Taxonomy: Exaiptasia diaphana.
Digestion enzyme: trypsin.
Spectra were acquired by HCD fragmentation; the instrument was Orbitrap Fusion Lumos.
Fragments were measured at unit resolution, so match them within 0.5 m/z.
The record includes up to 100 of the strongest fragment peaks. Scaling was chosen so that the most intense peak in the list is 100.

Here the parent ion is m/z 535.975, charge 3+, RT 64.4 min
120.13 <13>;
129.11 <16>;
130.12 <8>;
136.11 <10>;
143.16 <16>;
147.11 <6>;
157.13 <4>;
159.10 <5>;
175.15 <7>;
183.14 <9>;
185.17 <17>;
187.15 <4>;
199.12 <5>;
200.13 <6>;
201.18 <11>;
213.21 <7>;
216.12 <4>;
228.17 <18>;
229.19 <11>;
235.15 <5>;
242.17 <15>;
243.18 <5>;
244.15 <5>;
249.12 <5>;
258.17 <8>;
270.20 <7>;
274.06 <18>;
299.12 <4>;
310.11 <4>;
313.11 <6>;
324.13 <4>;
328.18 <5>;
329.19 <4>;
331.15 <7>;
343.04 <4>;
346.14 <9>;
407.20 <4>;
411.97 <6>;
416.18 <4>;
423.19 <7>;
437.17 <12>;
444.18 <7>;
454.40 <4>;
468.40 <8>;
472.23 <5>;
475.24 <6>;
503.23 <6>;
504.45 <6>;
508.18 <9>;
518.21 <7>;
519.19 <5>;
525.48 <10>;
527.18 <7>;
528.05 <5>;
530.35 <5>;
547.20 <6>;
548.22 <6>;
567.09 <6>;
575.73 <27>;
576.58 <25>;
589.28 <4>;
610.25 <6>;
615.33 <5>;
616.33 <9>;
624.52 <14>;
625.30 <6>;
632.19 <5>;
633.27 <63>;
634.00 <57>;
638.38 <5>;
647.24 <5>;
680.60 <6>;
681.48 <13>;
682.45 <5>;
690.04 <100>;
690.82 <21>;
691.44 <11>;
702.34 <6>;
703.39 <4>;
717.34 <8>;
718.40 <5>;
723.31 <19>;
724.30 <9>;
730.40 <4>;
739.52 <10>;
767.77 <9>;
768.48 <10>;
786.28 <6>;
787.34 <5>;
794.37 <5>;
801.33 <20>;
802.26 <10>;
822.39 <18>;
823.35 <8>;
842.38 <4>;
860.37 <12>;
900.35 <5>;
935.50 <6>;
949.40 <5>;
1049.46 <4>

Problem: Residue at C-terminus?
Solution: Arginine, written R.

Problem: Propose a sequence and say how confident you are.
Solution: AGVIDTNLVLH(+57.02)QLR
Posterior probability: 0.90

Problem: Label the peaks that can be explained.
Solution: 129.11: b2+ | 175.15: y1+ | 200.13: a3+ | 228.17: b3+ | 416.18: y3+ | 468.40: y7++ | 525.48: y8++ | 575.73: y9++ | 610.25: y4+ | 624.52: y10-H2O++ | 633.27: y10++ | 690.04: y11++ | 723.31: y5+ | 724.30: y5+ 13C | 739.52: y12++ | 767.77: y13++ | 822.39: y6+ | 823.35: y6+ 13C | 935.50: y7+ | 1049.46: y8+

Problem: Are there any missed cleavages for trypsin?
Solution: None were missed.

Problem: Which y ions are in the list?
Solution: y1, y3, y4, y5, y6, y7, y8, y9, y10, y11, y12 and y13.

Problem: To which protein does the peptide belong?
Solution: Myosin heavy chain (A0A913XA98), residues 668 to 681; the same sequence is also encoded elsewhere (other genes: 1).